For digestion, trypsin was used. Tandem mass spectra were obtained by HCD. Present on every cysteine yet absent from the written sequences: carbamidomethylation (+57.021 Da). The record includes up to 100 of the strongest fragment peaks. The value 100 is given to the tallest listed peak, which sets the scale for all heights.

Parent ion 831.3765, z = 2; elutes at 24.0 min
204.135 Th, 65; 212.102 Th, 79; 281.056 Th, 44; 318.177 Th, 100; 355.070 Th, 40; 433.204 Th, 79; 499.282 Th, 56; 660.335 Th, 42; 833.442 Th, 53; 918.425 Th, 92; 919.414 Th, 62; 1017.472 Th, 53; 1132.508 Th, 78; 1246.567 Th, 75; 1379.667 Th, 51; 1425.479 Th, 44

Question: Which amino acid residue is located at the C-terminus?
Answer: K, lysine.

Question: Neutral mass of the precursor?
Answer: 1660.738 Da, from (m/z − 1.00728) × 2.

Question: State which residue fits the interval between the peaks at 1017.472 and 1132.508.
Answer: Taking the difference yields 115.036, in agreement with aspartate (D), residue mass 115.027.

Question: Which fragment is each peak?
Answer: 204.135: y2 | 318.177: y3 | 433.204: y4 | 660.335: y6 | 918.425: y8 | 1017.472: y9 | 1132.508: y10 | 1246.567: y11

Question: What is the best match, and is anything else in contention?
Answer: VGMQNDVEENLDNGK
ID confidence: confident, 99%

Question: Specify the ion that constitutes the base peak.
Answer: That's y3 at m/z 318.177, in other words the last 3 residues (NGK), charge 1+.